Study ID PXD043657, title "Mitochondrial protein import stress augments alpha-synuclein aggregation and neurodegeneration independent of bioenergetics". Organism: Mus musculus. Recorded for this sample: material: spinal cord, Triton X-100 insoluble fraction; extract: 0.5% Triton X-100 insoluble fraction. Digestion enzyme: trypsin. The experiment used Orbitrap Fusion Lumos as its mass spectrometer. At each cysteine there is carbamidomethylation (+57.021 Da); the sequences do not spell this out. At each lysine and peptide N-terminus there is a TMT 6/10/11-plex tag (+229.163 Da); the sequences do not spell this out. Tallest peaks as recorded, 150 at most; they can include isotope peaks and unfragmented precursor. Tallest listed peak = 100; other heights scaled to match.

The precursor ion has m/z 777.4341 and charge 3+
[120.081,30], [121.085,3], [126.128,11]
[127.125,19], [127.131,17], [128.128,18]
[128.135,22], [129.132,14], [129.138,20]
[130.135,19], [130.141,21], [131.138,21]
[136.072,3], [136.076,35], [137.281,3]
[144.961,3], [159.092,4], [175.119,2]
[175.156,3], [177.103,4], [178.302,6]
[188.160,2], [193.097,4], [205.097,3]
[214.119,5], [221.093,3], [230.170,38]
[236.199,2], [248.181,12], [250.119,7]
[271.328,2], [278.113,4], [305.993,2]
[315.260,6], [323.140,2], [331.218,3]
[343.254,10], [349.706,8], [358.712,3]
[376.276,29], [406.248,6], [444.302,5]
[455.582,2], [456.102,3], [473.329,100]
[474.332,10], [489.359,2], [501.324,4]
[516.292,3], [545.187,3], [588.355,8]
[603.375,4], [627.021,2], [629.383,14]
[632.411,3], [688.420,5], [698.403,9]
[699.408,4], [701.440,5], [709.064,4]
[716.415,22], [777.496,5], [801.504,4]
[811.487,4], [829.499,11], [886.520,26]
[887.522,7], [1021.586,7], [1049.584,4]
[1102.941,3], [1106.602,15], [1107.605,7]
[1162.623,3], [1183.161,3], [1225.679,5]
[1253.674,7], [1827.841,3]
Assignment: ITGQSLGYGFVNYIDPK (99%)
Explained intensity: 85% | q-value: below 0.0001
Matched peaks: {"120.081": "immonium F", "121.085": "immonium F iso1", "126.128": "tag reporter", "127.125": "tag reporter", "127.131": "tag reporter", "128.128": "tag reporter", "128.135": "tag reporter", "129.132": "tag reporter", "129.138": "tag reporter", "130.135": "tag reporter", "130.141": "tag reporter", "131.138": "tag reporter", "136.076": "immonium Y", "177.103": "internal GF-CO", "193.097": "internal GY-CO", "205.097": "internal GF", "214.119": "internal VN", "221.093": "internal GY", "230.170": "whole tag", "250.119": "internal NY-CO", "278.113": "internal NY", "315.260": "a1", "343.254": "b1", "376.276": "y1", "444.302": "b2", "473.329": "y2", "474.332": "y2 iso1", "501.324": "b3", "588.355": "y3", "629.383": "b4", "688.420": "a5", "698.403": "b5-H2O", "699.408": "b5-H2O iso1", "701.440": "y4", "716.415": "b5", "801.504": "a6", "811.487": "b6-H2O", "829.499": "b6", "886.520": "b7", "887.522": "b7 iso1", "1021.586": "a8", "1049.584": "b8", "1106.602": "b9", "1107.605": "b9 iso1", "1225.679": "a10", "1253.674": "b10"}